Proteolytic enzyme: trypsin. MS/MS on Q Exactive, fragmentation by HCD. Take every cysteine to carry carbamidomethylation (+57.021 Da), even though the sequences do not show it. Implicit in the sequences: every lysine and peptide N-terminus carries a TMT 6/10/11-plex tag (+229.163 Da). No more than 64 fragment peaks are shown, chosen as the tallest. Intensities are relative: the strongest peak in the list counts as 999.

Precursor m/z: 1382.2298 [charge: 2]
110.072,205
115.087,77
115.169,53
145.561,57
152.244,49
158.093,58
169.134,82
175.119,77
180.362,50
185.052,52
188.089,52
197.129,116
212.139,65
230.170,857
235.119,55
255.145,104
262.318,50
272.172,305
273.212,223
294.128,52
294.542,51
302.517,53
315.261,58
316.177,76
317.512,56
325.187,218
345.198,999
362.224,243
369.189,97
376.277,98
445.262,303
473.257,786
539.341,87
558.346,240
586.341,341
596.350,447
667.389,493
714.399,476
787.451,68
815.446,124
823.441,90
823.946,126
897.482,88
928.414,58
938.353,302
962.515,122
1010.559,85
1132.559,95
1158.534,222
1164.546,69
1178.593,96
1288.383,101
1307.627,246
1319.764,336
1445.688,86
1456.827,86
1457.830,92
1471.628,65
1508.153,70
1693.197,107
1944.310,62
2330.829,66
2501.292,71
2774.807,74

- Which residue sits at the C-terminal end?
  R (arginine).

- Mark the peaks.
  175.119 (y1+), 272.172 (y2+), 596.350 (y5+), 667.389 (y6+), 897.482 (y8+), 1010.559 (y9+), 1319.764 (y12+), 1456.827 (y13+), 345.198 (b1+), 473.257 (b2+), 586.341 (b3+), 714.399 (b4+), 815.446 (b5+), 962.515 (b6+), 1178.593 (b8+), 1307.627 (b9+), 158.093 (y1-NH3+), 255.145 (y2-NH3+), 369.189 (y3-NH3+), 445.262 (a2+), 558.346 (a3+), 787.451 (a5+), 169.134 (int(PV-CO)), 197.129 (int(PV)), 235.119 (int(HP)), 325.187 (int(PLN)), 110.072 (imm. H), 230.170 (whole tag), 1457.830 (y13+ 13C)

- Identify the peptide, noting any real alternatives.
  DQLQTFSEEHPVLLTEAPLNPR, 0.99

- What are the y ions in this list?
  y1, y2, y5, y6, y8, y9, y12 and y13.